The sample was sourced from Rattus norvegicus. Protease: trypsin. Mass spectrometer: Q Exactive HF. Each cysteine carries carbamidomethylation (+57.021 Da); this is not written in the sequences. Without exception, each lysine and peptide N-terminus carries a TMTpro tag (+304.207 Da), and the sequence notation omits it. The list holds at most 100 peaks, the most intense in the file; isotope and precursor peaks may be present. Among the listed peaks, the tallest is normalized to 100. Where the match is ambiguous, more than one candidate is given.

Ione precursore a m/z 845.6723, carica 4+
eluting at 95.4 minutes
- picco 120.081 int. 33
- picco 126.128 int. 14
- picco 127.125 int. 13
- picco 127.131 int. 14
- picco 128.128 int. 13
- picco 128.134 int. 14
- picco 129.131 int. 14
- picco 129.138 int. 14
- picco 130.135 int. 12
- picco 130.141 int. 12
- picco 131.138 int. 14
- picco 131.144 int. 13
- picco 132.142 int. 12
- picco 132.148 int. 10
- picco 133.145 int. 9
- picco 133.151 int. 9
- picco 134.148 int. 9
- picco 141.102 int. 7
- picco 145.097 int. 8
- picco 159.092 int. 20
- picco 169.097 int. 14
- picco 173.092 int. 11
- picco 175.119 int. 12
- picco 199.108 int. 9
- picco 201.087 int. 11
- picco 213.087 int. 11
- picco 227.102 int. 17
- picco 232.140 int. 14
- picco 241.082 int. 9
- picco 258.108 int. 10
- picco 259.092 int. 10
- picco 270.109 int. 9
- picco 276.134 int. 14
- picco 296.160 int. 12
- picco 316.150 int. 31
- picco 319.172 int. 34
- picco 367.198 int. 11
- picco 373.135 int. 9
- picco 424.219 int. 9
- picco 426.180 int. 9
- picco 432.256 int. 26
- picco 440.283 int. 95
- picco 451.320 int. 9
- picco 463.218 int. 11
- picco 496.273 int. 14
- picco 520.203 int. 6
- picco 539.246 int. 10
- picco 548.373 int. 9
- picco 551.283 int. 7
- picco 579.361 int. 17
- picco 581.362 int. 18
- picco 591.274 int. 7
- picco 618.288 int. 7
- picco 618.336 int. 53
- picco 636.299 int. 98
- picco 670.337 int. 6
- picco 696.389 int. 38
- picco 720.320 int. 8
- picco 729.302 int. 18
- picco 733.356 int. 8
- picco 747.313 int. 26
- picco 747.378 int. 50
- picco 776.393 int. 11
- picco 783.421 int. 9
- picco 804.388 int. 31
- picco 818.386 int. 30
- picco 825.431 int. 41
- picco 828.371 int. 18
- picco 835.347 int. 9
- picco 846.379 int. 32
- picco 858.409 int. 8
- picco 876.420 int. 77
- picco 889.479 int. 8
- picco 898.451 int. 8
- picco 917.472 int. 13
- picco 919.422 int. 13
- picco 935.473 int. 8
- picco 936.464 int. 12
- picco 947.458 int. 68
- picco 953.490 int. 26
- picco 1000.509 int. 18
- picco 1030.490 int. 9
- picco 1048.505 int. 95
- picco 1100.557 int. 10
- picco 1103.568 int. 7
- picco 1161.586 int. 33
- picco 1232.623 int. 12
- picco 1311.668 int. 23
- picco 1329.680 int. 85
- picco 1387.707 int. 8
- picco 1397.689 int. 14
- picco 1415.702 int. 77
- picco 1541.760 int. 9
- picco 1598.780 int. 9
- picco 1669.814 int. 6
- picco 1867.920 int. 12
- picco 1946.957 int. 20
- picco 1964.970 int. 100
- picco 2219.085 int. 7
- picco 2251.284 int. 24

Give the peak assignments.
y1 +R 175.12
y2 +G 232.14
y3 +S 319.17
y4 +L 432.26
y5 +W 618.34
y6 +E 747.38
y7 +E 876.42
y8 +A 947.46
y9 +T 1048.51
y10 +L 1161.59
y11 +A 1232.62
y12 +P 1329.68
y14 +PD 1541.76
y15 +G 1598.78
y16 +A 1669.81
y18 +PT 1867.92
y19 +P 1964.97
b9 1415.70
b18 2219.09
y7-18 858.41
y9-18 1030.49
y12-18 1311.67
y19-18 1946.96
b9-18 1397.69
a9 1387.71
internal-PA-28 141.10
internal-TA-28 145.10
internal-PA 169.10
internal-TA 173.09
internal-PT 199.11
internal-AE 201.09
internal-PD 213.09
internal-EE-18 241.08
internal-QE 258.11
internal-EE 259.09
internal-GPD 270.11
internal-FQ 276.13
internal-PPT 296.16
internal-PPTA 367.20
internal-QED 373.14
internal-PPTAG 424.22
internal-FQED 520.20
internal-PTAGPD 539.25
imm. F 120.08
imm. W 159.09
tag reporter 126.13
tag reporter 127.13
tag reporter 127.13
tag reporter 128.13
tag reporter 128.13
tag reporter 129.13
tag reporter 129.14
tag reporter 130.14
tag reporter 130.14
tag reporter 131.14
tag reporter 131.14
tag reporter 132.14
tag reporter 132.15
tag reporter 133.15
tag reporter 133.15
tag reporter 134.15

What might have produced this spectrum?
SDLFQEDLYPPTAGPDPALTAEEWLSGR
Confidence in the match: 99%